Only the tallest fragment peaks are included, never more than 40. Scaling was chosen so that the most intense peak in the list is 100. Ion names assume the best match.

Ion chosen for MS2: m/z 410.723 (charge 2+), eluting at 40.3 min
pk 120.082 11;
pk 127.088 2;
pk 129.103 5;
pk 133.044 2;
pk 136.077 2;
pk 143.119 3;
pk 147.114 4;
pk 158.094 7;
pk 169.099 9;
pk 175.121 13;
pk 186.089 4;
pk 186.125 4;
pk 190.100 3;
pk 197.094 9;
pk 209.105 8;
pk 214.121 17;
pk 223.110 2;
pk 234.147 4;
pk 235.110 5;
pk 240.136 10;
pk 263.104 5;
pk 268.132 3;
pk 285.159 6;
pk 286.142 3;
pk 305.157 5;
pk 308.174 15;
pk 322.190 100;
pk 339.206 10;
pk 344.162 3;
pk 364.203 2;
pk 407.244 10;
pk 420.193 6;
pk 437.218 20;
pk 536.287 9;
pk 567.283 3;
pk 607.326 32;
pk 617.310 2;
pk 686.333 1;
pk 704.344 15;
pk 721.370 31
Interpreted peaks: 175.121 [y1 +R] | 322.190 [y2 +F] | 437.218 [y3 +D] | 536.287 [y4 +V] | 607.326 [y5 +A] | 721.370 [y6 +N] | 214.121 [b2 +VN] | 285.159 [b3 +A] | 158.094 [y1-NH3] | 420.193 [y3-NH3] | 704.344 [y6-NH3] | 197.094 [b2-NH3] | 268.132 [b3-NH3] | 186.125 [a2] | 186.089 [internal NA] | 235.110 [internal DF-CO] | 263.104 [internal DF] | 286.142 [internal AVD] | 120.082 [F immonium]
Putative peptide: VNAVDFR
Est. probability: 99%
Other possibilities: nothing close
PTMs: none
Elemental formula: C36H57N11O11
Monoisotopic mass: 819.4239 Da
Matched intensity: 74%
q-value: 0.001
Order not shown by the fragments: none

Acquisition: Protease: trypsin. The instrument in this experiment was Orbitrap Fusion Lumos; ions were fragmented by HCD.